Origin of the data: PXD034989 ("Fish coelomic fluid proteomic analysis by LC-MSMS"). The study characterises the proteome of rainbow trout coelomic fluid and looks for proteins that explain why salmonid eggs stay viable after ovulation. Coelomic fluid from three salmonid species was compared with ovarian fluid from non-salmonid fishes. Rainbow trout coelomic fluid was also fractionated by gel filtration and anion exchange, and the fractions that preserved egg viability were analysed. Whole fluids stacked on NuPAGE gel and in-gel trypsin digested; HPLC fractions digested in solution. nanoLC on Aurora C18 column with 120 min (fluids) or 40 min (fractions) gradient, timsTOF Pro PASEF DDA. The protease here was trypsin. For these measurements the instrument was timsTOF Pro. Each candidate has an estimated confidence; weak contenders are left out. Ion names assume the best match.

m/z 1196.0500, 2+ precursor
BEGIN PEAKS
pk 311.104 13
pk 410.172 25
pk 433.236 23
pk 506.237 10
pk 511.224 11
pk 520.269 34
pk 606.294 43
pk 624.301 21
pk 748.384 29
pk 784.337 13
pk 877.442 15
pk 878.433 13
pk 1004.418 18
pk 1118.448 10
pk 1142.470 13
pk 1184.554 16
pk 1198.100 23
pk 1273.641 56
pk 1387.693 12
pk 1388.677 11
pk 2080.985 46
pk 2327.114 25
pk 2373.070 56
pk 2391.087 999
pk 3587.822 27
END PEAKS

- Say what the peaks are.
  y4 = 433.236, y5 = 520.269, y7 = 748.384, y8 = 877.442, y11 = 1273.641, y12 = 1387.693, y18 = 2080.985, b2 = 311.104, b3 = 410.172, b4 = 511.224, b5 = 624.301, b6 = 784.337, b8 = 1004.418, b9 = 1118.448, b5-H2O = 606.294, precursor = 2391.087

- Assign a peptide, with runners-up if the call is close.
  - M[Oxidation]YVTLC[Carbamidomethyl]GYNPLWEDLSASQK (0.99)

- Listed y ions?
  y4, y5, y7, y8, y11, y12 and y18.

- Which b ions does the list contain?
  b2, b3, b4, b5, b6, b8 and b9.

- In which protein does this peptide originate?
  Metalloproteinase inhibitor 2 (LOC106606418, A0A1S3S0U1, Salmo salar), residues 159 to 178 (shared; other genes: 1).

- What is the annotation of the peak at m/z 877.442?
  m/z 877.442 = y8; the last 8 residues (EDLSASQK), charge 1+.